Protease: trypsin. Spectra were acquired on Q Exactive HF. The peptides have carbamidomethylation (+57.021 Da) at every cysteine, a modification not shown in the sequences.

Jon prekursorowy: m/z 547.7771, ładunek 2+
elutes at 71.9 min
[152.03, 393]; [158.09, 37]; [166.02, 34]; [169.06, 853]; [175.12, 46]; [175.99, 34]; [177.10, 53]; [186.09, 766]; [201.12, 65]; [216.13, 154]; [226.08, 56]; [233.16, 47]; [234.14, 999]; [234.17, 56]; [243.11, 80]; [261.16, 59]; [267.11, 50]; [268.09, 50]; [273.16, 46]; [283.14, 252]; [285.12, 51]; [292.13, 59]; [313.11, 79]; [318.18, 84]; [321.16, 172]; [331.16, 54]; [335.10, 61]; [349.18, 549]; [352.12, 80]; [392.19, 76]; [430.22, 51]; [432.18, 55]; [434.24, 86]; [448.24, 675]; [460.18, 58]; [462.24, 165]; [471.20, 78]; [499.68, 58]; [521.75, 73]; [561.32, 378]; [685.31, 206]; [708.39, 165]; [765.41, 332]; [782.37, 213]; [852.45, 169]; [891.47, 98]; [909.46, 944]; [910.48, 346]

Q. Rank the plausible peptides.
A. GQGSGFIVDSK (99%)

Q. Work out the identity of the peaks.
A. y(2) at 234.14, y(3) at 349.18, y(4) at 448.24, y(5) at 561.32, y(6) at 708.39, y(7) at 765.41, y(8) at 852.45, y(9) at 909.46, b(2) at 186.09, b(3) at 243.11, y(2)-H2O at 216.13, y(3)-H2O at 331.16, y(4)-H2O at 430.22, y(9)-H2O at 891.47, b(2)-NH3 at 169.06, b(3)-NH3 at 226.08, b(4)-NH3 at 313.11, a(2) at 158.09, int. FI-CO at 233.16, int. FI at 261.16, int. SGF at 292.13, int. GFI at 318.18

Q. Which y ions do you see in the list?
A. y2, y3, y4, y5, y6, y7, y8 and y9.